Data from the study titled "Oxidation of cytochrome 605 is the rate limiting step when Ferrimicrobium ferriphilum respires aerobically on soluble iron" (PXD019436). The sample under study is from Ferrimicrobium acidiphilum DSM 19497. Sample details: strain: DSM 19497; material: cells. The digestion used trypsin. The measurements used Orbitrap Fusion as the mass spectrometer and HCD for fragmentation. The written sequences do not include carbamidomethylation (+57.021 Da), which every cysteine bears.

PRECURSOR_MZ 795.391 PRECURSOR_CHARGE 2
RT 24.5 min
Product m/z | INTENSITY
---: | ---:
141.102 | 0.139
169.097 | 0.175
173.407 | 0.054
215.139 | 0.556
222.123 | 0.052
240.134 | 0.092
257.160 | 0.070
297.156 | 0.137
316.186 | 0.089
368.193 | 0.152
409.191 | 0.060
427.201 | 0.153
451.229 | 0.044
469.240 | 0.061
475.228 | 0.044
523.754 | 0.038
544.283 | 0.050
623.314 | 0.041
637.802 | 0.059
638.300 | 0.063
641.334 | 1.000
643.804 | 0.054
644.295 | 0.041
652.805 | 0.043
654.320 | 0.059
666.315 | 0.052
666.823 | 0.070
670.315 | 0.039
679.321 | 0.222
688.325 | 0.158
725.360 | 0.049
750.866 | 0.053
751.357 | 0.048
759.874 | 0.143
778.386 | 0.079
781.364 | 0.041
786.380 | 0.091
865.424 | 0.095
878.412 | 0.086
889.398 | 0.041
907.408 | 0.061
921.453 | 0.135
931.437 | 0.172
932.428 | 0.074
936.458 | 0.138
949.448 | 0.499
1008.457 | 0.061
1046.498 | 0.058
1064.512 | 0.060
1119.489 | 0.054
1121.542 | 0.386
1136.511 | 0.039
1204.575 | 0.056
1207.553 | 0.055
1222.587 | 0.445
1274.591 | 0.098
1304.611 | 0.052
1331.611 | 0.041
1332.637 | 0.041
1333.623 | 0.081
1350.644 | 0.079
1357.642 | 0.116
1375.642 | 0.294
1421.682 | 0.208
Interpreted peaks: {"a2": 141.102, "b2": 169.097, "y2": 215.139, "b3-H2O": 222.123, "b3": 240.134, "int. PAQ": 297.156, "y3": 316.186, "b4": 368.193, "int. PPMT": 427.201, "b5-H2O": 451.229, "b5": 469.240, "b10++": 475.228, "b11++": 523.754, "y5": 544.283, "b13++": 637.802, "b13++ isotope": 638.300, "y6": 641.334, "b7": 654.320, "y13-H2O++": 666.823, "b14-H2O++": 679.321, "b14++": 688.325, "b8": 725.360, "y15-H2O++": 750.866, "y15-NH3++": 751.357, "y15++": 759.874, "y7": 778.386, "p-H2O++": 786.380, "y8": 865.424, "a10": 921.453, "b10-H2O": 931.437, "b10-NH3": 932.428, "y9": 936.458, "b10": 949.448, "b11": 1046.498, "y10": 1064.512, "y11": 1121.542, "y12-H2O": 1204.575, "y12": 1222.587, "b13": 1274.591, "y13-H2O": 1332.637, "y13-NH3": 1333.623, "y13": 1350.644, "b14-H2O": 1357.642, "b14": 1375.642, "y14": 1421.682}
Top hit: APAQTGQASHPPMTPV [99%]
Modified residues: none; Molecular formula: C68H108N20O22S; Monoisotopic mass: 1588.7668 Da; Matched intensity: 88%; Bond coverage: 13 of 15; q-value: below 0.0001; Protein match: Succinate-acetate/proton symporter SatP (satP, A0A0D8FSR3); Position in protein: 194-209; Protein's organism: Ferrimicrobium acidiphilum; Observed mass: 1588.767 Da; Specificity: one end was not made by the enzyme